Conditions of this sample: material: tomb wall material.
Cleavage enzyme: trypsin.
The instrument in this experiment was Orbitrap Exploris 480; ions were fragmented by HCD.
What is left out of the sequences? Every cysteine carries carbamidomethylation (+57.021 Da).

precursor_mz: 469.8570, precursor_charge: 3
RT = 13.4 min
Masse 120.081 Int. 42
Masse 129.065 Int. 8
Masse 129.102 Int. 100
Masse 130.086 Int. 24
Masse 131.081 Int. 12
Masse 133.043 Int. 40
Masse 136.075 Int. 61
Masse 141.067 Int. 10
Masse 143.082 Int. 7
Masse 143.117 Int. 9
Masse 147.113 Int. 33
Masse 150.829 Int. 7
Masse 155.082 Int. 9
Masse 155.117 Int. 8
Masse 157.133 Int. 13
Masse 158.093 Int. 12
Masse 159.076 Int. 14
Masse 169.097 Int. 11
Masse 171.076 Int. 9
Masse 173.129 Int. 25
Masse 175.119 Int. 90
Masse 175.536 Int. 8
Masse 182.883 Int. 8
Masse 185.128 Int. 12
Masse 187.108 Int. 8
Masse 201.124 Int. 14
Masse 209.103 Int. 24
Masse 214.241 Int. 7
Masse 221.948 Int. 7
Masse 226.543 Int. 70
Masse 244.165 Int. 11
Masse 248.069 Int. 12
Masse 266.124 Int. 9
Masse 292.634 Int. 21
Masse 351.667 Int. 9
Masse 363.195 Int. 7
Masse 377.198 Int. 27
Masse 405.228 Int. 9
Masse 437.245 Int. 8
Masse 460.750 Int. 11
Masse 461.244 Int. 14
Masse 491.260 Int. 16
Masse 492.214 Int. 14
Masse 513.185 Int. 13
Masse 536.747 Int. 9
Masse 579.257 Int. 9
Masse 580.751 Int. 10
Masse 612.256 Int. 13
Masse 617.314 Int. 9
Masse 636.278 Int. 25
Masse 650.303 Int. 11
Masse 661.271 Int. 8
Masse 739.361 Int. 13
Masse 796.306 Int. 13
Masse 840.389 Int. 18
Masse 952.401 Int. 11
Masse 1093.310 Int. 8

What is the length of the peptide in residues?
Peptide length = 13 residues.

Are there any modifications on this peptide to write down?
No, there is none to report.

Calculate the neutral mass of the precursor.
Applying (m/z − 1.00728) × 3 yields 1406.549 Da.

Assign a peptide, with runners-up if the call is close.
SCAHGVCGSDAMR (99%)

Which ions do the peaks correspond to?
133.043	imm. C(cam)
158.093	y1-NH3
175.119	y1
248.069	b2
266.124	int(AHG)
377.198	y3
513.185	b5
579.257	y5
580.751	y11^2
612.256	b6
636.278	y6
796.306	y7
952.401	y9